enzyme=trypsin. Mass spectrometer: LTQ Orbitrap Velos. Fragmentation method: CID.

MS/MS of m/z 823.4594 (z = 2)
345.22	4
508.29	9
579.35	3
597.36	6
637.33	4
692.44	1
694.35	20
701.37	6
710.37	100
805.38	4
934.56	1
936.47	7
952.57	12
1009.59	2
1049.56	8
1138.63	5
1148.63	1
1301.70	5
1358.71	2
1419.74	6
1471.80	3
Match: IIPSSVLLEGEYGIR
Estimated confidence: 0.99
Theoretical neutral mass: 1644.9087 Da; Matched intensity: 100%; Precursor neutral mass: 1644.904 Da; Residues the ladder does not order: P3-S5, L8-E9
What each peak is: 345.22 -> y3, 508.29 -> y4, 637.33 -> y5, 694.35 -> y6, 936.47 -> y8, 1049.56 -> y9, 1148.63 -> y10, 1419.74 -> y13, 710.37 -> y13^2+, 597.36 -> b6, 952.57 -> b9, 1009.59 -> b10, 1138.63 -> b11, 1301.70 -> b12, 1358.71 -> b13, 1471.80 -> b14, 805.38 -> y7-18, 701.37 -> y13-18^2+, 579.35 -> b6-18, 692.44 -> b7-18, 934.56 -> b9-18